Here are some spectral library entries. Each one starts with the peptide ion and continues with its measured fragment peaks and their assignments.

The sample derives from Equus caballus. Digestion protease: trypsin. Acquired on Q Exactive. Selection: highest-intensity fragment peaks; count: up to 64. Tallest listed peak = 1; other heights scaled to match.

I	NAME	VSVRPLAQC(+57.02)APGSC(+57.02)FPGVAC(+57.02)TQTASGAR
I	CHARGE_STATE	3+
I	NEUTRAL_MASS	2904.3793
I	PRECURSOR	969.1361
101.071,0.083 immonium Q
120.081,0.221 immonium F
133.043,0.144 immonium C(cam)
155.081,0.355 internal PG
175.119,0.110 y1
214.119,0.055
224.103,0.092 internal PGS-H2O
226.119,0.055 internal APG
226.155,0.072
240.097,0.070
242.113,0.146 internal PGS
254.150,0.146 internal PGV
258.108,0.077
280.111,0.058
293.124,0.120
311.135,0.074
313.151,0.059 internal APGS
325.187,0.076 internal PGVA
356.109,0.107
373.135,0.091
374.148,0.067
384.133,0.102
390.209,0.092 y4
402.144,0.120 internal PGSC(+57.02)
419.225,0.100
442.277,0.130 b4
460.769,0.079
461.245,0.080 y5
466.156,0.069
484.167,0.410
496.287,0.055
521.217,0.105
541.790,0.064 b10++
549.212,0.064 internal PGSC(+57.02)F
562.294,0.109 y6
569.256,0.092
589.329,0.066
597.251,0.163
638.308,0.352 y13++
652.415,0.053 b6
690.352,0.091 y7
723.450,0.124 b7
785.448,0.062
791.401,0.141 y8
851.509,0.142 b8
912.407,0.062 y18++
951.429,0.281 y9
1011.538,0.094 b9
1022.467,0.540 y10
1054.581,0.371 a10
1082.577,0.623 b10
1097.594,0.151
1098.597,0.287
1121.535,0.084 y11
1178.558,0.217 y12
1208.635,0.058
1209.633,0.090
1275.611,1.000 y13
1422.677,0.130 y14
1455.726,0.058 a14
1483.711,0.071 b14
1602.785,0.206 a15
1630.782,0.130 b15
1823.819,0.069 y18
Conf.: secure

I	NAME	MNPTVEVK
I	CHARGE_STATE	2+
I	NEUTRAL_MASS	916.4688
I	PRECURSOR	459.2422
104.053,1.000 immonium M
110.072,0.146
114.092,0.038
116.071,0.199
117.037,0.110
120.081,0.073
125.071,0.096
129.102,0.416 y1-H2O
130.086,0.156 y1-NH3
133.043,0.044
136.076,0.076
147.113,0.270 y1
156.048,0.052
159.058,0.036
167.055,0.065
171.113,0.105 internal PT-CO
173.074,0.062
173.128,0.071 internal TV-CO
175.119,0.056
181.061,0.080
181.097,0.184 internal PT-H2O
183.149,0.037
198.087,0.056
199.108,0.166 internal PT
201.069,0.490
201.123,0.112 internal TV
203.139,0.031
212.103,0.051 internal NP
215.139,0.040
218.095,0.060 a2
225.043,0.065
228.170,0.047 y2-H2O
229.064,0.230 b2-NH3
229.118,0.118 internal VE
239.095,0.056
246.091,0.149 b2
246.181,0.309 y2
279.097,0.024
280.166,0.185 internal PTV-H2O
298.176,0.096 internal PTV
299.061,0.043
328.186,0.038 y6-NH3++
330.165,0.094 internal TVE
331.163,0.096
336.700,0.124 y6++
355.689,0.022
357.213,0.170 y3-H2O
375.224,0.109 y3
376.694,0.121
399.223,0.079
409.207,0.042
427.219,0.387 internal PTVE
474.292,0.125 y4
498.290,0.049
526.287,0.085 internal PTVEV
575.340,0.156 y5
672.393,0.381 y6
786.437,0.038 y7
Conf.: secure

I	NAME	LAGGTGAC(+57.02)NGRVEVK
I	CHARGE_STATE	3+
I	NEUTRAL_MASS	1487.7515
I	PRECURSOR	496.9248
101.071,0.079
110.072,0.950
120.081,0.214
129.102,0.858 y1-H2O
130.065,0.217
130.086,0.470 y1-NH3
132.081,0.369
133.043,0.120 immonium C(cam)
136.076,0.328
147.113,0.712 y1
157.134,0.815 a2
159.076,0.084
159.092,1.000
170.060,0.387
185.128,0.351 b2
185.165,0.168
246.181,0.379 y2
258.145,0.232
307.155,0.441
335.150,0.643
404.214,0.135
441.209,0.138
555.263,0.126
624.311,0.141 y12++
652.820,0.198 y13++
677.320,0.162
688.334,0.181 y14++
716.314,0.138
801.454,0.201 y7
805.381,0.308
961.482,0.188 y8
1059.462,0.255
1089.544,0.205 y10
Conf.: secure

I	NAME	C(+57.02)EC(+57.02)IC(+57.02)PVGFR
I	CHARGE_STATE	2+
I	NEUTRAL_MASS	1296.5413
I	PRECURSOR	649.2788
110.071,0.130
120.081,0.232 immonium F
129.102,0.244
133.043,0.908 a1
136.075,0.144
147.113,0.147
149.023,0.146
169.133,0.179
171.076,0.078
171.113,0.152
173.128,0.173
175.119,0.305 y1
181.060,0.123
199.053,0.330
199.071,0.309
244.075,0.137
244.165,0.162
246.127,0.298 internal C(+57.02)I-CO
262.085,0.716 a2
274.121,0.140 internal C(+57.02)I
290.080,0.657 b2
357.159,0.166 internal C(+57.02)PV
359.102,0.406
379.208,0.390 y3
423.187,0.210
433.085,0.080
449.440,0.154
450.111,0.667 b3
558.302,0.182 y5-NH3
575.330,0.929 y5
593.293,0.130
735.359,1.000 y6
848.445,0.423 y7
1008.474,0.771 y8
Conf.: secure